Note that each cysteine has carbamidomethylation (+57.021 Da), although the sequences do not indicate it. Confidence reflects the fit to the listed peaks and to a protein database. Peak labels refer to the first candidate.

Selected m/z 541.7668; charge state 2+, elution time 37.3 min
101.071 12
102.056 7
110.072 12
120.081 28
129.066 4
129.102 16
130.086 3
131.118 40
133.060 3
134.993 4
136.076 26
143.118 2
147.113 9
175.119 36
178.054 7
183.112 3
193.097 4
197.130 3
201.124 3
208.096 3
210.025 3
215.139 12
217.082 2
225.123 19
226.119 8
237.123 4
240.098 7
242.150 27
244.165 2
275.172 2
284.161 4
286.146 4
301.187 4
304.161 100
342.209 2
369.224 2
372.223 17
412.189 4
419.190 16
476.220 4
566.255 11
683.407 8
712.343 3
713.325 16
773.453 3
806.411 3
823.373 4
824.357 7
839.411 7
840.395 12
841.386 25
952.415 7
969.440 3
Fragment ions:
175.119,y1+
304.161,y2+
419.190,y3+
566.255,y4+
713.325,y5+
841.386,y6+
969.440,y7+
242.150,b2+
823.373,y6-H2O+
824.357,y6-NH3+
412.189,y6-H2O++
952.415,y7-NH3+
476.220,y7-H2O++
225.123,b2-NH3+
342.209,a3+
101.071,Q immonium
102.056,E immonium
120.081,F immonium
Ranking:
- LQQFFN[Deamidated]ER 99%
PTMs: deamidation on N6
Precursor mass error: -0.2 ppm
Bonds covered: 7 of 7
From protein: Unconventional myosin-VI (Myo6, Q64331)
Position in protein: 480-487
Taxon: Mus musculus

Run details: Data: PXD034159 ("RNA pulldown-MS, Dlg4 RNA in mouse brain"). Sampled organism(s): Mus musculus. Recorded for this sample: material: brain lysate; extract: RNA pulldown eluate (biotin elution). The peptides come from proteins digested with trypsin. The instrument was Q Exactive HF.